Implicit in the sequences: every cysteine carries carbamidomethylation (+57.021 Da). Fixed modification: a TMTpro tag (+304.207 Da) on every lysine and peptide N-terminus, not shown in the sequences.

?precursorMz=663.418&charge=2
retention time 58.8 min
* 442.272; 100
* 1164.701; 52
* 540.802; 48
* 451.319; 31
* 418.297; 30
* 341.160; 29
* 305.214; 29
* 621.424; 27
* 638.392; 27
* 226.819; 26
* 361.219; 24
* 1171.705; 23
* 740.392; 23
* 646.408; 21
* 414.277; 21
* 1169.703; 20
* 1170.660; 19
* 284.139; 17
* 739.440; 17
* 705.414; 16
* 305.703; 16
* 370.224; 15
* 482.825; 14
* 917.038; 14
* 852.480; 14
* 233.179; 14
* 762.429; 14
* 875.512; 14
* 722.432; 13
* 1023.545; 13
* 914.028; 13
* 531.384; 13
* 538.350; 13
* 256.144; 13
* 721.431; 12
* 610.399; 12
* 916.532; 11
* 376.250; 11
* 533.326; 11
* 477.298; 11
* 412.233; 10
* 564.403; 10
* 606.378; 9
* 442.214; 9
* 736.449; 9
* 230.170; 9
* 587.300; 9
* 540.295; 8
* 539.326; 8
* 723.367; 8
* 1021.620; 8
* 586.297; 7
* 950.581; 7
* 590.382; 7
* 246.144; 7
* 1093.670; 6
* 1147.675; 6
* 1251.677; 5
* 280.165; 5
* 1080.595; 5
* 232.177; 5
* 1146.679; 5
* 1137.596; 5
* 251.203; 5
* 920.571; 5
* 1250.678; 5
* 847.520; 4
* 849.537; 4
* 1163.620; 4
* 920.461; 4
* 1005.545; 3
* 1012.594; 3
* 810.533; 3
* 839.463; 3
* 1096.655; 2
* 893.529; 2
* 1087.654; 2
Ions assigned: 451.319 [y1]; 564.403 [y2]; 621.424 [y3]; 736.449 [y4]; 849.537 [y5]; 950.581 [y6]; 376.250 [b1]; 477.298 [b2]; 590.382 [b3]; 705.414 [b4]; 762.429 [b5]; 875.512 [b6]; 847.520 [a6]; 305.214 [whole tag]
Top candidate: ATIDGLK
Estimated confidence: highly likely
Mods: only the fixed ones
Elemental formula: C47[13C]14H106N10[15N]4O17
Theoretical neutral mass: 1324.8211 Da
Explained intensity: 18%
Backbone bonds with an ion: 6 of 6
Protein: Small ribosomal subunit protein uS5 (rpsE, Q6MJ29)
Residues: 140-146
Taxon: Bdellovibrio bacteriovorus

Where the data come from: Source organism: Bdellovibrio bacteriovorus HD100. Protein cleavage by trypsin. The instrument was Orbitrap Fusion Lumos.